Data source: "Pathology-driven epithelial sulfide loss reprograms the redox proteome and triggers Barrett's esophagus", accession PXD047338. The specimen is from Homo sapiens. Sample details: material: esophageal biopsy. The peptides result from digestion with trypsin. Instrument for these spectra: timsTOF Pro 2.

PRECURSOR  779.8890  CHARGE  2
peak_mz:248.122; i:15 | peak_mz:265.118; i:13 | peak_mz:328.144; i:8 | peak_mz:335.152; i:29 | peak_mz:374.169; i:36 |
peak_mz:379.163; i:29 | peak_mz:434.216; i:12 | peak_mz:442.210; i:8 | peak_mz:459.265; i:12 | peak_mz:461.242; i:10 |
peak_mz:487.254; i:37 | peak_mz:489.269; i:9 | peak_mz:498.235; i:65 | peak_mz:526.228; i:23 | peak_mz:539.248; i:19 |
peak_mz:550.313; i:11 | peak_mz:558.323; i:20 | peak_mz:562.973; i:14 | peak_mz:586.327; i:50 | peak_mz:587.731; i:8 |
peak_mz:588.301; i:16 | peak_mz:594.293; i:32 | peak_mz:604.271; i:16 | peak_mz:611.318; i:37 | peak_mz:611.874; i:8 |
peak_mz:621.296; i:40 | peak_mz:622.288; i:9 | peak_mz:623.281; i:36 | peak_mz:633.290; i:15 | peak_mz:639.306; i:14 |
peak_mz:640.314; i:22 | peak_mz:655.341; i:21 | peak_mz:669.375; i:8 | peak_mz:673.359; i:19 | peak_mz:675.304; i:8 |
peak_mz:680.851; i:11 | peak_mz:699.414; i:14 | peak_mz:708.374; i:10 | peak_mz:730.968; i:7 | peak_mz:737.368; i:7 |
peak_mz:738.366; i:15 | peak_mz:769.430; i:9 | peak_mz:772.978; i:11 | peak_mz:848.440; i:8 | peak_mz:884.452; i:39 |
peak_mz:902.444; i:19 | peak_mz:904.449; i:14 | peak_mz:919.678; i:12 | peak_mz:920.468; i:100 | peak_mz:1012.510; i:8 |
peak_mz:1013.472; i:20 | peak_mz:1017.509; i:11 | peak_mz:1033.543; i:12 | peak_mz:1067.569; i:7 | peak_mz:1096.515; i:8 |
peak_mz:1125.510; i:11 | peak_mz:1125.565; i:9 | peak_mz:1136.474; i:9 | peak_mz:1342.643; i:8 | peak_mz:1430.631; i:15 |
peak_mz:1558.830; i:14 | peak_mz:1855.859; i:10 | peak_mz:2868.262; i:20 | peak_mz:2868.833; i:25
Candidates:
* TYNFLPEFLVSTQ [0.99]
Modifications: none; Calculated mass: 1557.7715 Da; Precursor error: -5.2 ppm; Share of listed intensity explained: 43%; Bonds covered: 7 of 12; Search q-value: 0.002; Protein: Leukocyte elastase inhibitor (SERPINB1, P30740); Location: 97-109; Organism: Homo sapiens; Precursor neutral mass: 1557.763 Da; Specificity: one end was not made by the enzyme
Labelled peaks:
- 920.468: y8
- 498.235: a4
- 621.296: b5-H2O
- 487.254: internal FLPE
- 611.318: a5
- 374.169: internal PEF
- 379.163: b3
- 335.152: y3
- 526.228: b4
- 902.444: y8-H2O
- 248.122: y2
- 639.306: b5
- 265.118: b2
- 434.216: y4
- 1033.543: y9
- 622.288: b5-NH3
- 1125.565: b9
- 489.269: internal EFLV